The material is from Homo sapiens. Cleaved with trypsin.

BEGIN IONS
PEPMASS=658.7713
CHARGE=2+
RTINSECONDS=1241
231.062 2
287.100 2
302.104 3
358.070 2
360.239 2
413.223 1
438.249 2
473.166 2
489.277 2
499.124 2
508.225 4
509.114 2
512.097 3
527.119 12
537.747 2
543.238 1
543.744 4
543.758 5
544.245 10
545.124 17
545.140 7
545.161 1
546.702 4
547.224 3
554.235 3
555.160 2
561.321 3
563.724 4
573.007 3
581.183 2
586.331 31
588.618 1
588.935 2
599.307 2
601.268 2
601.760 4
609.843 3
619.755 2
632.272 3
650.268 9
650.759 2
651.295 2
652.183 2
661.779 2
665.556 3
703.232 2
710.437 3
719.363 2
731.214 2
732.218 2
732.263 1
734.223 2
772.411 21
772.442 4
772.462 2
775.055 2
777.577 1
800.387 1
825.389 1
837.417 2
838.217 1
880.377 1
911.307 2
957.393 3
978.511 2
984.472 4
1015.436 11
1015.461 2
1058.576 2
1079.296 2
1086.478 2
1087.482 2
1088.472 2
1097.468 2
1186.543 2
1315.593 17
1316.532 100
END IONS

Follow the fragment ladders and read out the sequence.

With m/z 658.7713 and charge 2+, the precursor has a neutral mass of 1315.528 Da.

y-ion series, C-terminus onward, starting at 19.018 (water plus a proton):
y(n) 360.239: +341.221 = an unread stretch
y(n) 489.277: +129.038 = E
y(n) 586.331: +97.054 = P
y(n) 772.411: +186.080 = W
y(n) 1015.436: +243.025 = Y(+79.97)
y(n) 1086.478: +71.042 = A
Interval from the last y ion to the full peptide (MH+): 230.06 = a mass that would fit D + D

b ladder as read from the N-terminus, with a proton (1.007) as the base:
b2 231.062: +230.055 = a mass that would fit D + D
b3 302.104: +71.042 = A
b4 545.124: +243.020 = Y(+79.97)
b5 731.214: +186.090 = W

The steps fix [gap 230.055]AY[Phospho]WPE[gap 341.221], where a mass stands for residues that they leave open.

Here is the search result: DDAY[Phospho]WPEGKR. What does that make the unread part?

DD weighs 230.054, for the gap of 230.055.
GKR weighs 341.218, for the gap of 341.221.
Total: 1315.523 Da calculated, 1315.528 Da from the precursor.

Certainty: 0.99
Matched peaks: y3 = 360.239 | y4 = 489.277 | y5 = 586.331 | y6 = 772.411 | y7 = 1015.436 | y7²⁺ = 508.225 | y8 = 1086.478 | y8²⁺ = 543.744 | b2 = 231.062 | b3 = 302.104 | b4 = 545.124 | b5 = 731.214 | b4-H2O = 527.119 | parent-NH3²⁺ = 650.268 | parent = 1316.532 | y8 isotope = 1087.482